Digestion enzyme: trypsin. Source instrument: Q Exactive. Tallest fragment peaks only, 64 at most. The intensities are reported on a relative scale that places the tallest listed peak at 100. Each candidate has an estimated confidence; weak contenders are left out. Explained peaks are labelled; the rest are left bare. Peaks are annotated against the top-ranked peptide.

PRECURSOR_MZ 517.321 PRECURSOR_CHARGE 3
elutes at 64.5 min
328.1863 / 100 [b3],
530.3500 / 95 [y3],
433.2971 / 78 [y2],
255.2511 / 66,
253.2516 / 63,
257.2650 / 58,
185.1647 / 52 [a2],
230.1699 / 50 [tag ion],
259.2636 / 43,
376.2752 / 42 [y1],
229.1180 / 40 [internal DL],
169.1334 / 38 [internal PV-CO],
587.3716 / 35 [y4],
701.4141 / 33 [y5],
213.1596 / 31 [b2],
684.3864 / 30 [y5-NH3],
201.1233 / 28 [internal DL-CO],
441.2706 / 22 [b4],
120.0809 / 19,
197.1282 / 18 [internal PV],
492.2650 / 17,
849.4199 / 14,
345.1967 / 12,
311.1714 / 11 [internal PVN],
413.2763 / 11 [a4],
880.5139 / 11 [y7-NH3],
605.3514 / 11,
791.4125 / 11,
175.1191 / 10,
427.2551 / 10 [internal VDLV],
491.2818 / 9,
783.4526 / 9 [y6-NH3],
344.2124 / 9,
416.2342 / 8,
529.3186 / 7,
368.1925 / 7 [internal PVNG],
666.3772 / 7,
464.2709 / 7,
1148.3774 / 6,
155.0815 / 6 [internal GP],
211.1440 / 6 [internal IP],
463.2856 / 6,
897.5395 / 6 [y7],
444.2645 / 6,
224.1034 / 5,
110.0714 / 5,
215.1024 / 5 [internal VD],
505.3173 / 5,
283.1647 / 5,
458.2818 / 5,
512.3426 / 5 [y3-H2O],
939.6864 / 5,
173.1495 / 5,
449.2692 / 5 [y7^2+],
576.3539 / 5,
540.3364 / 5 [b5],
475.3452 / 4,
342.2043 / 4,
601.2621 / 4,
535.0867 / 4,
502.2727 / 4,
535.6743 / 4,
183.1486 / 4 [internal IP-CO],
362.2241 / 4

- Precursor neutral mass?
  Mass (neutral) 1548.941 Da, computed as (m/z − 1.00728) × 3.

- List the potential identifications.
  LVDLVIPVNGPGK[TMT6plex], probability 99%

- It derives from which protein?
  Convicilin (CVCB, P13919, Pisum sativum), residues 313 to 325 (shared; other genes: 2).